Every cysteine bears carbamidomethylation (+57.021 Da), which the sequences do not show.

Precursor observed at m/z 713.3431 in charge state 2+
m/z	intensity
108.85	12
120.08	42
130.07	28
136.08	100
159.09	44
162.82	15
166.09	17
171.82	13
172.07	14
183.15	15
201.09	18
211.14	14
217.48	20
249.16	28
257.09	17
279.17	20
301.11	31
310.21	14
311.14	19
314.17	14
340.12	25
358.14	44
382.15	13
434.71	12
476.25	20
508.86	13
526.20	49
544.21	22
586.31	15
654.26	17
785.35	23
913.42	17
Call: [Formyl]-NNTWQIGAAYLF [0.90]
PTMs: formylation on the N-terminus
Protein's organism: Segatella baroniae
Order not shown by the fragments: N1-N2, Q5-I6, G7-A8, A9-Y10
Explained peaks: 136.08 -> Imm-Y | 526.20 -> b4-H2O | 358.14 -> b3 | 159.09 -> Imm-W | 120.08 -> Imm-F | 340.12 -> b3-H2O | 785.35 -> b6 | 544.21 -> b4 | 279.17 -> y2 | 257.09 -> b2 | 166.09 -> y1 | 913.42 -> b8 | 654.26 -> b5-H2O

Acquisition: organism=Segatella baroniae B14. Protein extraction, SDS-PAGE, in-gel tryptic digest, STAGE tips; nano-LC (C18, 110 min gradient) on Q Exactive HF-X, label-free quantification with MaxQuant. Sample details: strain: B14; material: cells; medium: M2-B. Peptides were produced with trypsin as the protease. Peptides were fragmented with HCD.